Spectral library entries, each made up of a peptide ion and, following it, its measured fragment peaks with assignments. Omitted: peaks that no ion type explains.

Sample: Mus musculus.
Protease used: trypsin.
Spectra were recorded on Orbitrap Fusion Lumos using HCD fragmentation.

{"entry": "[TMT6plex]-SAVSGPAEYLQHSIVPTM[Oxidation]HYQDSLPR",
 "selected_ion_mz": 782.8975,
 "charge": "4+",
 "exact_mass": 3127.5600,
 "mz": [136.076,173.128,175.119,201.123,225.098,230.170,255.145,272.172,298.140,317.202,338.182,388.239,437.251,459.313,472.288,487.308,508.252,556.329,574.340,587.315,613.351,631.362,648.821,680.820,698.350,715.373,735.384,769.894,771.456,778.899,799.451,826.436,826.937,835.442,878.437,884.975,900.499,928.494,1015.496,1063.561,1091.557,1098.533,1199.580,1204.641,1296.633,1332.700,1360.632,1395.702,1508.784,1595.819,1596.821],
 "height": [41,9,8,11,18,11,19,15,12,6,10,19,13,6,58,37,14,7,31,21,11,81,20,13,12,54,10,26,10,31,37,25,28,12,80,25,14,100,35,12,47,13,9,30,80,30,21,12,7,7,8],
 "ion": ["imm(Y)","int. SI-CO","y1","int. SI","int. HS","tag ion","y2-NH3","y2","int. PAE","b1","int. HSI","b2","int. HSIV","a3","y4","b3","y8²⁺","b4-H2O","b4","y5","b5-H2O","b5","y11-CH4SO²⁺","y11²⁺","y6-NH3","y6","b12²⁺","b13-H2O²⁺","a7","b13²⁺","b7","b14-H2O²⁺","b14-H2O²⁺ isotope","b14²⁺","y7","b15²⁺","a8","b8","y8","a9","b9","y9-CH4SO","y10-CH4SO","b10","y11-CH4SO","b11","y11","y12-CH4SO","y13-CH4SO","y14-CH4SO","y14-CH4SO isotope"]}
Probability correct: 95%

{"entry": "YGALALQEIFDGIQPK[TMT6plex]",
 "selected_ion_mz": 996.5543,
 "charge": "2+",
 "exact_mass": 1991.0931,
 "mz": [120.081,136.076,221.092,230.170,242.150,292.129,313.187,371.192,376.276,405.213,473.329,583.375,584.361,601.387,771.493,1033.586],
 "height": [20,15,18,55,11,28,18,8,90,12,100,8,15,8,17,17],
 "ion": ["imm(F)","imm(Y)","b2","tag ion","int. GAL","b3","int. ALQ","int. LQE","y1","b4","y2","y3-H2O","y3-NH3","y3","y5","y7"]}
Probability correct: 99%

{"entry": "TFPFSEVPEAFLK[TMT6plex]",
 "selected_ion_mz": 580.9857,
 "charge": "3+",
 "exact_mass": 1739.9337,
 "mz": [120.081,191.118,199.108,217.082,217.134,219.113,221.129,227.103,230.170,235.108,245.129,245.183,249.123,298.140,314.150,316.151,332.161,346.140,364.151,376.276,445.208,461.203,467.284,489.360,560.272,636.429,657.325,691.308,707.466,709.320,790.378,808.389,818.497,836.508,915.550,933.560,1032.628,1248.704],
 "height": [58,5,12,5,21,2,49,24,13,2,19,2,6,18,9,7,16,3,3,100,5,33,3,90,25,41,2,5,33,2,4,3,5,12,2,33,2,2],
 "ion": ["imm(F)","int. AF-CO","int. PE-CO","int. SE","int. FP-CO","int. AF","a2","int. PE","tag ion","int. FS","int. FP","y2²⁺","b2","int. PEA","int. PFS-H2O","int. SEV","int. PFS","int. FSE-H2O","int. FSE","y1","int. PEAF","int. PFSE","y6²⁺","y2","int. PFSEV","y3","int. PFSEVP","b6-H2O","y4","b6","b7-H2O","b7","y5-H2O","y5","y6-H2O","y6","y7","y9"]}
Probability correct: 99%